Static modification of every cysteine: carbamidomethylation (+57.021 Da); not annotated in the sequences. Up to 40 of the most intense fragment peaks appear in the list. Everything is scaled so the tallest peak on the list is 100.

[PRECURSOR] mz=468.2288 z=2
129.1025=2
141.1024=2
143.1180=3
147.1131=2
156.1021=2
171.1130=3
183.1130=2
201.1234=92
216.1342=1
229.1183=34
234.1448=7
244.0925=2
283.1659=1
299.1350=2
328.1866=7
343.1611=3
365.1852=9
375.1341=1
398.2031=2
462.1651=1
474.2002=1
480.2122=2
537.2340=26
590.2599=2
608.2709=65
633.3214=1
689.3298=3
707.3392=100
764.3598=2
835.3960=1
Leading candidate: DIVAGDMSK, probability 0.99
Backbone bonds with an ion: 7 of 8
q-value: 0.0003
From protein: Lymphocyte-specific protein 1 (LSP1, P33241)
Location: 285-293
Taxon: Homo sapiens
Neutral mass: 934.443 Da
Order not shown by the fragments: D1-I2
Annotation: 147.1131 y1 | 234.1448 y2 | 365.1852 y3 | 480.2122 y4 | 537.2340 y5 | 608.2709 y6 | 707.3392 y7 | 229.1183 b2 | 328.1866 b3 | 129.1025 y1-H2O | 216.1342 y2-H2O | 590.2599 y6-H2O | 689.3298 y7-H2O | 201.1234 a2 | 143.1180 internal VA-CO | 171.1130 internal VA | 244.0925 internal AGD | 343.1611 internal VAGD | 375.1341 internal AGDM

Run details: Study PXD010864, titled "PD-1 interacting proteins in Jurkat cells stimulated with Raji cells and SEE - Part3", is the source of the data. The sample material stems from Homo sapiens. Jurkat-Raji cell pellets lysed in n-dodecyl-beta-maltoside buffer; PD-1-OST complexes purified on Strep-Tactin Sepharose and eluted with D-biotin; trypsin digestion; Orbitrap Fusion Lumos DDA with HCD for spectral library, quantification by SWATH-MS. Recorded for this sample: strain: Jurkat T cells with Raji B cells; material: cell lysate; extract: Strep-Tactin affinity purification of PD-1 complexes. Enzyme: trypsin. Source instrument: Orbitrap Fusion Lumos. Fragment m/z values are singly charged equivalents where a charge could be assigned, and as recorded otherwise.